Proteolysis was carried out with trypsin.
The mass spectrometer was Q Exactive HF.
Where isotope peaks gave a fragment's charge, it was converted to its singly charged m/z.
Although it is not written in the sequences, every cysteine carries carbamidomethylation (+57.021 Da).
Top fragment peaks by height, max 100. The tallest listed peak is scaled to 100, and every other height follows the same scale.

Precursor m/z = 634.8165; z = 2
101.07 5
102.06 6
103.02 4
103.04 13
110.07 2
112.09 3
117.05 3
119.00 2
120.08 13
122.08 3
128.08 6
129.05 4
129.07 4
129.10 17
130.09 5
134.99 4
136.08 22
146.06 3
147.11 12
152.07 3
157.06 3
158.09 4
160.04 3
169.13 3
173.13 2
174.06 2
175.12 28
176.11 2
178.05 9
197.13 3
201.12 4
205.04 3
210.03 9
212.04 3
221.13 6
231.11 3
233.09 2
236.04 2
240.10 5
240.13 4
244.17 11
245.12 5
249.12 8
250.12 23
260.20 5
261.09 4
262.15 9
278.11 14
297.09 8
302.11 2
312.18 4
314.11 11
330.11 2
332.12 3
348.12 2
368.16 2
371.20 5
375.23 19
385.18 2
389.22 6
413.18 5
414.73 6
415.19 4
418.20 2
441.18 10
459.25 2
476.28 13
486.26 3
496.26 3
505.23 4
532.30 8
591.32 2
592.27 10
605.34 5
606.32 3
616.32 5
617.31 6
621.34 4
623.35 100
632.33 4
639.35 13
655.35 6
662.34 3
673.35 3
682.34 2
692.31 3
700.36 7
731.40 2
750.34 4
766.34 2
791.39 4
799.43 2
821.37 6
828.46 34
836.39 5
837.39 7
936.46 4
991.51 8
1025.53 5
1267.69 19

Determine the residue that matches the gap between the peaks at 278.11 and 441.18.
The residue mass of tyrosine (Y) is 163.06, which matches the gap of 163.07.

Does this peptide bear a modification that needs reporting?
None to report.

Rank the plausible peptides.
NYYPVEEARK
Reliability: very high
Other possibilities: none close

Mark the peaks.
102.06 is imm E, 112.09 is imm R-NH3, 129.10 is y1-H2O, 130.09 is y1-NH3, 136.08 is imm Y, 147.11 is y1, 250.12 is a2, 261.09 is b2-NH3, 278.11 is b2, 413.18 is a3, 414.73 is y7^2, 441.18 is b3, 486.26 is y4-NH3, 496.26 is y8^2, 632.33 is y5, 731.40 is y6, 766.34 is b6, 828.46 is y7, 991.51 is y8